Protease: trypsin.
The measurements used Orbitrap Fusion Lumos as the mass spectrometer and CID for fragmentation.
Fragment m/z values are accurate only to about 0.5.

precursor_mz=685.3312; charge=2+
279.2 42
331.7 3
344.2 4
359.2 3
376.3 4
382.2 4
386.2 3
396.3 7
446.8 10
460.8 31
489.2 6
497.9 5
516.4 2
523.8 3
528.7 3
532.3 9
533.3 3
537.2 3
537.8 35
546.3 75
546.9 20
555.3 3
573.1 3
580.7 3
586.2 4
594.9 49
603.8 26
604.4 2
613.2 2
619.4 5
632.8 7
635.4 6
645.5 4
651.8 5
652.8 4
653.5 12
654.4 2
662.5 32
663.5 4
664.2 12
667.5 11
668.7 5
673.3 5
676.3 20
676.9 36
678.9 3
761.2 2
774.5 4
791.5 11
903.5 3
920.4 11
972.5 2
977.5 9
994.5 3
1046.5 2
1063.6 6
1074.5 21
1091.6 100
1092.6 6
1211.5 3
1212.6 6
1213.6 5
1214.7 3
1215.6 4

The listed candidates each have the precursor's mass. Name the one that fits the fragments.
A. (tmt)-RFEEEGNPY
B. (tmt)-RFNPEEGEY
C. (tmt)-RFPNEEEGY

Choice A, (tmt)-RFEEEGNPY. Count of matched b and y ions: 13 for A, 3 for B and 3 for C.

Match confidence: high
Interpreted peaks:
y2+ 279.2
b1+ 386.2
b3+ 662.5
b4+ 791.5
b5+ 920.4
b5++ 460.8
b6+ 977.5
b7+ 1091.6
b7++ 546.3
b8++ 594.9
b2-NH3+ 516.4
b3-NH3+ 645.5
b4-NH3+ 774.5
b5-NH3+ 903.5
b7-NH3+ 1074.5
a7+ 1063.6
precursor-H2O++ 676.3
b3+ 13C 663.5
b7+ 13C 1092.6